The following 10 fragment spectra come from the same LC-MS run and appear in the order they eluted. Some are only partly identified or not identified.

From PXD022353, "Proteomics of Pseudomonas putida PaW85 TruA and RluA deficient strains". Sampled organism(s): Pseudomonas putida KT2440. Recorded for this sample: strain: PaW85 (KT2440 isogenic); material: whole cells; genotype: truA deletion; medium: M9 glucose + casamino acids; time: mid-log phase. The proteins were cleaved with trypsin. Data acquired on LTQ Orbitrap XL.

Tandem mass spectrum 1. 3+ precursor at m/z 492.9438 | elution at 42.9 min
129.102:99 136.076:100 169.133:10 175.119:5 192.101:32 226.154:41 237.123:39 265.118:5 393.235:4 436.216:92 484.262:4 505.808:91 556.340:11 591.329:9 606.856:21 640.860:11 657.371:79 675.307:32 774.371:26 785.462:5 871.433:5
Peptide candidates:
1) YTTTPKKPNSALR - 0.99
Cleavages seen: 6 of 12; From protein: Small ribosomal subunit protein uS12 (rpsL, Q88QP0)
Peak identities:
136.076,imm(Y)
175.119,y1
226.154,PK internal
237.123,a2
265.118,b2
393.235,y7 2+
505.808,y9 2+
556.340,y10 2+
606.856,y11 2+
657.371,y6
785.462,y7

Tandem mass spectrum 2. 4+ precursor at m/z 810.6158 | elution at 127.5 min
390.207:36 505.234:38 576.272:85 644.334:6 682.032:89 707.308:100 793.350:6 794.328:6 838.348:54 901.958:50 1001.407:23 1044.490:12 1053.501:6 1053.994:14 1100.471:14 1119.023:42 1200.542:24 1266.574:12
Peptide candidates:
1) EKVIDREGNEVEQESFNSM[Oxidation]YMMADSGAR via the M+1 peak - 0.50
Peak identities:
390.207,y4
505.234,y5
576.272,y6
707.308,y7
838.348,y8
1001.407,y9

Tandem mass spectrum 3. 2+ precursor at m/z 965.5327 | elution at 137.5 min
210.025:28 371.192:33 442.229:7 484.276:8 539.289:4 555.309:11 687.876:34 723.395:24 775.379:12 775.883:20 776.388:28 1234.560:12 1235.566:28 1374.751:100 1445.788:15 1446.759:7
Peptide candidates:
1) LEQIAPGHDAVVVAGSLPR via the M+1 peak - 0.60
Peak identities:
371.192,b3
442.229,EQIA internal
484.276,b4
555.309,b5
687.876,y14 2+
723.395,y15 2+
1374.751,y14
1445.788,y15

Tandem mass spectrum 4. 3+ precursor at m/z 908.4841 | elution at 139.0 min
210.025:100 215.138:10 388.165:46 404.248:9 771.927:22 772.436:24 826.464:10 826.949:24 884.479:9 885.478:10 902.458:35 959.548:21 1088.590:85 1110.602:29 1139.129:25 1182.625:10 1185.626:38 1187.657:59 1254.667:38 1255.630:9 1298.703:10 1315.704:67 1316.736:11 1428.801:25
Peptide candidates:
1) LTGSSGPQNLELNLISPTQPEKDRK via the M+1 peak - 0.90
Cleavages seen: 8 of 24; From protein: FixH family protein (PP_4260, Q88F39)
Peak identities:
215.138,b2
772.436,y6
884.479,y15 2+
902.458,p-NH3 3+
1110.602,y19 2+
1139.129,y20 2+
1182.625,y21 2+
1185.626,y10
1254.667,y23 2+
1298.703,y11

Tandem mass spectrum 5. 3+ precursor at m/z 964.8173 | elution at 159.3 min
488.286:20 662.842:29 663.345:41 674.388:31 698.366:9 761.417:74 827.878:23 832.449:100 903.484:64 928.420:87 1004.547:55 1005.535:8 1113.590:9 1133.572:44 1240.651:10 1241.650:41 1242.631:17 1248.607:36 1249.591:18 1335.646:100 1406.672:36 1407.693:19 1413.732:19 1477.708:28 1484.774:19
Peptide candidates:
1) SILNVRDVSEQTAAASDETAASSVELAR via the M+2 peak - 0.85
2) SIINVRDVSEQTAAASDETAASSVELAR via the M+2 peak - 0.05
Cleavages seen: 13 of 27; From protein: Methyl-accepting chemotaxis protein McpS (mcpS, Q88E10)
Peak identities, taking the likeliest candidate:
488.286,y4
662.842,b12-H2O 2+
663.345,b12-NH3 2+
674.388,y6
698.366,b13-H2O 2+
761.417,y7
832.449,y8
903.484,y9
1004.547,y10
1113.590,b10
1133.572,y11
1241.650,b11
1248.607,y12
1335.646,y13
1406.672,y14
1413.732,b13
1477.708,y15
1484.774,b14

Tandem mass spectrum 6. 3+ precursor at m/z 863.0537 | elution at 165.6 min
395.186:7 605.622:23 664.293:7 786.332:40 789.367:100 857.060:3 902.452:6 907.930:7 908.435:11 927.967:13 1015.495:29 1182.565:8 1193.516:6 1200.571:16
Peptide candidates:
1) GMYFTGDGARRDEDGYYWITGR via the M+1 peak - 0.60
Peak identities:
664.293,b12 2+
786.332,b14 2+
857.060,p-NH3 3+
907.930,y15 2+
908.435,y15 2+ M+1
1015.495,y8

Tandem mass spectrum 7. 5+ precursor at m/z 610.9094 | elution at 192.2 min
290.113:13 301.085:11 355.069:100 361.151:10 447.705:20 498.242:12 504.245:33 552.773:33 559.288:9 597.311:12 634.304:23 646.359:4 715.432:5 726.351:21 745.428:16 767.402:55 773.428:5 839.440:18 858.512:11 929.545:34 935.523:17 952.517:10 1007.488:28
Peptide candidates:
1) QRLHDDELPYFTPGDQALLLEVGEHR via the M+2 peak - 0.90
Cleavages seen: 10 of 25; From protein: Carbon-nitrogen hydrolase family protein (PP_3019, Q88II0)
Peak identities:
447.705,b7 2+
498.242,y4
504.245,b8 2+
552.773,b9 2+
597.311,y5
634.304,b10 2+
726.351,y6
767.402,y14 2+
839.440,y7
952.517,y8
1007.488,b8

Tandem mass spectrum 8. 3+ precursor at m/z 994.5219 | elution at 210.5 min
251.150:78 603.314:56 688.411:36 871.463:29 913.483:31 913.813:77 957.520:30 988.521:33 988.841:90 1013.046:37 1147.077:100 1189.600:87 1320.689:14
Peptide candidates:
1) IEGEERNELREALNGLTVPGDMGLIVR via the M+1 peak - 0.60
Peak identities:
688.411,y6
913.483,y25 3+
913.813,y25 3+ M+1
957.520,y9
988.521,p-NH3 3+
1147.077,b21 2+

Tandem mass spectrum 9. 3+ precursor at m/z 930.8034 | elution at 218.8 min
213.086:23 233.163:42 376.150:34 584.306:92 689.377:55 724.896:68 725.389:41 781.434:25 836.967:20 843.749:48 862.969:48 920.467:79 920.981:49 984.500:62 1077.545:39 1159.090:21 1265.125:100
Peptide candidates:
1) LFPDYWQDYIAPIPPEERGDLVR via the M+1 peak - 0.90
Cleavages seen: 10 of 22; From protein: Proline iminopeptidase (pip, Q88D01)
Peak identities:
213.086,PD internal
233.163,a2
376.150,PDY internal
584.306,y10 2+
689.377,y12 2+
724.896,y13 2+
781.434,y14 2+
843.749,y21 3+
862.969,y15 2+
920.467,y16 2+
984.500,y17 2+
1077.545,y18 2+
1159.090,y19 2+
1265.125,y21 2+

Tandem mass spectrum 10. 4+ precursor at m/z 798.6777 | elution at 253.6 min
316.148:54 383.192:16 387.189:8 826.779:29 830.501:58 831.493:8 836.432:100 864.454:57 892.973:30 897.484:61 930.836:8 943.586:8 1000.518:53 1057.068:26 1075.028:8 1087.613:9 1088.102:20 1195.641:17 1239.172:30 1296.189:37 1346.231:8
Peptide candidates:
1) LASEVVNSSEAMNLLKTESDKIGSVLDVIK via the M+2 peak - 0.55
Peak identities:
383.192,b4-H2O
387.189,ASEV internal
830.501,y8
864.454,y24 3+
897.484,y25 3+
943.586,y9
1087.613,y20 2+
1195.641,y22 2+
1239.172,y23 2+
1296.189,y24 2+